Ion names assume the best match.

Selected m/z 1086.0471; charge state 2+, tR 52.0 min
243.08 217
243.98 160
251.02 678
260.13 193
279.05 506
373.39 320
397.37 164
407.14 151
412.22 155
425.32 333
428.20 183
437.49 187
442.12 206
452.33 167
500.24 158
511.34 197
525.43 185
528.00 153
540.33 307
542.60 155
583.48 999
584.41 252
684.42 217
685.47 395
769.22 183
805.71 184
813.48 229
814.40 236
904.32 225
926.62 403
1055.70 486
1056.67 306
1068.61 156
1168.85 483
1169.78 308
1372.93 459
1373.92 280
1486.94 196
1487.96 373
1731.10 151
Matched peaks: 583.48 = y5+; 251.02 = a2+; 279.05 = b2+; 1055.70 = y9+; 1168.85 = y10+; 1372.93 = y12+; 926.62 = y8+; 685.47 = b5+; 1487.96 = b12+; 373.39 = y3+; 1169.78 = y10+ M+1; 1056.67 = y9+ M+1; 1373.92 = y12+ M+1; 584.41 = y5+ M+1; 813.48 = y7+; 243.08 = y2-NH3+; 684.42 = y6+; 442.12 = b3+; 1486.94 = y13+; 260.13 = y2+
Best candidate: DYYDQNGFLEIETPILIK (very high)
PTMs: none | Calculated mass: 2170.0834 Da | Explained intensity: 66% | Bond coverage: 12 of 17 | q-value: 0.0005 | Source protein: Aspartate--tRNA ligase (aspS, B8I3F1) | Protein positions: 160-177 | Protein's organism: Ruminiclostridium cellulolyticum | Precursor neutral mass: 2170.080 Da

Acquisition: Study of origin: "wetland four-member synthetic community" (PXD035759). Sample details: organism: Ruminiclostridium cellulolyticum + Desulfovibrio vulgaris + Methanospirillum hungatei + Methanosaeta concilii; strain: H10 + Hildenborough + JF-1 + GP6; material: cells (quad-culture cell pellet); medium: modified VM medium with 10 g/L cellulose. The peptides result from digestion with trypsin. Spectra were acquired by HCD fragmentation; the instrument was LTQ Orbitrap Elite. Fragments were measured at unit resolution, so match them within 0.5 m/z.